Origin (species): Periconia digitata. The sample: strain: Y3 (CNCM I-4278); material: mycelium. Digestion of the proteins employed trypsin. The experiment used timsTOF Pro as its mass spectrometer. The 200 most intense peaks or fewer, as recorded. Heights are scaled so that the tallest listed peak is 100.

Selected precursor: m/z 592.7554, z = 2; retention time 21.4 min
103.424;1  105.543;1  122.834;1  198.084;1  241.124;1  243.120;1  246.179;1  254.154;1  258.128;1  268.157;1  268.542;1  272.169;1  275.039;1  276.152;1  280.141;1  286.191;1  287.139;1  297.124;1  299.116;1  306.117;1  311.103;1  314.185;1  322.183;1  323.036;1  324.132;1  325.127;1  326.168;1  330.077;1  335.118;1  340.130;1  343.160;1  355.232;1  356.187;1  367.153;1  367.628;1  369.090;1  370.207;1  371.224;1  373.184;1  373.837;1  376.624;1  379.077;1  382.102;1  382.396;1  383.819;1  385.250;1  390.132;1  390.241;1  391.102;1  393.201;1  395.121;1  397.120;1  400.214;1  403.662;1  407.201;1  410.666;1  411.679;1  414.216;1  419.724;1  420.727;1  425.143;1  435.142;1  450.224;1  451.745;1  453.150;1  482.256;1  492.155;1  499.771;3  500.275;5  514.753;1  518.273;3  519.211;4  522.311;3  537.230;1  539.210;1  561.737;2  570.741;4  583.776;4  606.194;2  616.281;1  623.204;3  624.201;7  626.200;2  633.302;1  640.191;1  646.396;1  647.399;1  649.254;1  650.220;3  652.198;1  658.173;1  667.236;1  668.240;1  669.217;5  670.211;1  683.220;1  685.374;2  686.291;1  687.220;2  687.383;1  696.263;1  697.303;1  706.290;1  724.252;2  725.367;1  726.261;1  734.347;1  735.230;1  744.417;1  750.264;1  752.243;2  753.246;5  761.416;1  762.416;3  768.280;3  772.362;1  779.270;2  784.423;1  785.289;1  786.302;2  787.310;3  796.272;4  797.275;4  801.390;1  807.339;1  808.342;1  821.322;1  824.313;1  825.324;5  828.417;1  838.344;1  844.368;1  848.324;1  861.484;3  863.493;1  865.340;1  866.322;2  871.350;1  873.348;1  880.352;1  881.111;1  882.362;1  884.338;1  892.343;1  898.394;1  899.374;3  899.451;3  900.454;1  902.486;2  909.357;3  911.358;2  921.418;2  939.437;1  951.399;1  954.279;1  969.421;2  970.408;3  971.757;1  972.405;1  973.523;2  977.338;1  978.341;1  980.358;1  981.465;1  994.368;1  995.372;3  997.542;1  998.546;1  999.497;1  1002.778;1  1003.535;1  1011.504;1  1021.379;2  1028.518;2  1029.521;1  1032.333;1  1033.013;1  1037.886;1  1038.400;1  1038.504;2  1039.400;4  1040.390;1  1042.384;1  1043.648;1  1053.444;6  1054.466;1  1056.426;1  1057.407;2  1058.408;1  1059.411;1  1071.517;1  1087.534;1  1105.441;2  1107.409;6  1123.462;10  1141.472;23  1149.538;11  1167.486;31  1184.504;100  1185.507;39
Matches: none found